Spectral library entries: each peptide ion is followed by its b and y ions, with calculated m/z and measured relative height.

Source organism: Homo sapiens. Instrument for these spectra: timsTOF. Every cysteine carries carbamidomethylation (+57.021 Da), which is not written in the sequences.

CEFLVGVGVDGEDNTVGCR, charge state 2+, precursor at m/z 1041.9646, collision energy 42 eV
550.233 [100] b4
335.150 [55] y2
706.323 [52] b6
1646.780 [52] y16
392.171 [47] y3
649.301 [42] b5
805.391 [32] b7
706.330 [17] y6

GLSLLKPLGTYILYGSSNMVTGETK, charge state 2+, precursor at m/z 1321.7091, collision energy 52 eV
248.160 [100] y2
434.225 [53] y4
709.461 [53] b7
1273.573 [44] y12
612.408 [30] b6
484.313 [25] b5

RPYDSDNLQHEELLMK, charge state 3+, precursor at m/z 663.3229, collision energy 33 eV
391.237 [100] y3
678.302 [100] b11²⁺
799.366 [94] b13²⁺
570.808 [73] y9²⁺
613.781 [72] b10²⁺
481.222 [66] b8²⁺
450.236 [65] y7²⁺
921.428 [60] b15²⁺
734.310 [57] b6
514.266 [56] y8²⁺
867.904 [54] y14²⁺
627.829 [50] y10²⁺
855.908 [46] b14²⁺
742.824 [45] b12²⁺
504.321 [43] y4
899.466 [41] y7
1089.496 [41] b9
532.251 [36] b4
848.353 [35] b7
762.407 [33] y6
278.153 [32] y2
1027.524 [23] y8
961.437 [21] b8
619.283 [13] b5
633.364 [13] y5

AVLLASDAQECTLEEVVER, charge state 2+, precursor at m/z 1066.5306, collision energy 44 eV
397.281 [100] b4
284.197 [89] b3
741.414 [89] b8
1462.684 [66] y12
869.473 [42] b9
1664.743 [39] y14
403.230 [38] y3
468.318 [34] b5
502.298 [34] y4
1263.589 [33] y10
974.515 [32] y8
631.341 [31] y5
998.515 [29] b10
1577.711 [29] y13
1134.546 [28] y9
304.162 [27] y2
760.384 [27] y6
555.350 [26] b6
1630.763 [23] b15
1391.647 [18] y11
1259.594 [16] b12